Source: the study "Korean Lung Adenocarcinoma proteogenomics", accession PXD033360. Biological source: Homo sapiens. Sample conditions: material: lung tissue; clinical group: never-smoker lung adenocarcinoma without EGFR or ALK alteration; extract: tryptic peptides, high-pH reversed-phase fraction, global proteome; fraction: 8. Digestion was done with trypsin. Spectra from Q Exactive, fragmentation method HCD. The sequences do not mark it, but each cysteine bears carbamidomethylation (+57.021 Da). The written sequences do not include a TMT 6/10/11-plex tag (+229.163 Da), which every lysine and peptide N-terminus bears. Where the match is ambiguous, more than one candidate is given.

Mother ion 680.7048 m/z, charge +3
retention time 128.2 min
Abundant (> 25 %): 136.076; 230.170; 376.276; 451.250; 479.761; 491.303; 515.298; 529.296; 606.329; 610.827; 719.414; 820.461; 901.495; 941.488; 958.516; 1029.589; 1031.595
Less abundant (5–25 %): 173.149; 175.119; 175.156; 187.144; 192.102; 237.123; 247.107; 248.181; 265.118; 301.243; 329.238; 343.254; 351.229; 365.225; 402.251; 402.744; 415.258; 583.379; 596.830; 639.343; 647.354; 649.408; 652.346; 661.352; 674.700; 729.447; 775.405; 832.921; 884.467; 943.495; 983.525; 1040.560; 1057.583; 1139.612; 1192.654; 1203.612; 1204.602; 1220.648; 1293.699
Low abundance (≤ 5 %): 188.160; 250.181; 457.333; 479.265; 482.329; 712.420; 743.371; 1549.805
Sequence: LRTEGDGVYTLN[Deamidated]DK
Confidence in the match: almost certain
Monoisotopic mass: 2039.0941 Da | Cleavages seen: 11 of 13 | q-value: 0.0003 | Residues whose order the peaks leave open: T3-E4, G5-D6
Assigned peaks: b6(2+) (451.25); cleaved tag (230.17); y1 (376.28); y3 (606.33); y2 (491.30); imm. Y (136.08); b7(2+) (479.76); y4 (719.41); a8 (1029.59); y5 (820.46); b9(2+) (610.83); b8(2+) (529.30); b6 (901.50); b7 (958.52); b7-NH3 (941.49); b10-H2O(2+) (652.35); b8 (1057.58); y6 (983.53); y8 (1139.61); b10(2+) (661.35); a9 (1192.65); b6-NH3 (884.47); b4(2+) (365.23); int(YT-CO) (237.12); b12(2+) (775.41); precursor-H2O(3+) (674.70); b8-NH3 (1040.56); b9 (1220.65); b9-NH3 (1203.61); b1 (343.25); b3-NH3 (583.38); b13(2+) (832.92); int(YT) (265.12); b4 (729.45); int(YT-H2O) (247.11); b4-NH3 (712.42); b2-NH3 (482.33); b2(2+) (250.18); b12 (1549.81)